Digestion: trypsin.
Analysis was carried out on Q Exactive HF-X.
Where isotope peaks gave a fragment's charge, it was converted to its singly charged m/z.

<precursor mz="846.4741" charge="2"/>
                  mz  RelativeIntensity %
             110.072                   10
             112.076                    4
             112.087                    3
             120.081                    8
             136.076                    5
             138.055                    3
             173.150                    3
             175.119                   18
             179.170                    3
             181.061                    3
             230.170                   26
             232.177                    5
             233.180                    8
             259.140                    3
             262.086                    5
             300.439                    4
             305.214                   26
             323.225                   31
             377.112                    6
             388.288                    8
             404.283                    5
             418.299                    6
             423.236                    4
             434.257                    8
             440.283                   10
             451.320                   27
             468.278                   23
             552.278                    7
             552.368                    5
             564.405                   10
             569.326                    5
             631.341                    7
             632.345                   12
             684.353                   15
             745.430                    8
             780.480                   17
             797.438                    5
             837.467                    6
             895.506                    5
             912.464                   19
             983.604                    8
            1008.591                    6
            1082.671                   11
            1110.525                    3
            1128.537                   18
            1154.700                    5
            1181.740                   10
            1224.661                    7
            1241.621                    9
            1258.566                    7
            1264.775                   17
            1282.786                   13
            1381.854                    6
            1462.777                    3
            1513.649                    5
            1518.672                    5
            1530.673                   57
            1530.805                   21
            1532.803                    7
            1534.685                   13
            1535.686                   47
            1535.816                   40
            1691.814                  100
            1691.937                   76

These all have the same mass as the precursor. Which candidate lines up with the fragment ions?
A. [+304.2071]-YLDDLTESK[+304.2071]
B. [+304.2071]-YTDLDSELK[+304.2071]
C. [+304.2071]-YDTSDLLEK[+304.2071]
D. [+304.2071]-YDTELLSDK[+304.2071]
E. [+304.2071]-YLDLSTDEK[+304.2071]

Option B, [+304.2071]-YTDLDSELK[+304.2071].

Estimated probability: 99%
What each peak is:
1691.937: parent
451.320: y1
305.214: intact tag
468.278: b1
912.464: b5
1128.537: b7
780.480: y4
684.353: b3
564.405: y2
440.283: a1
1241.621: b8
1224.661: y8
837.467: parent-H2O²⁺
1008.591: y6
136.076: imm Y
569.326: b2
797.438: b4
895.506: y5
1110.525: b7-H2O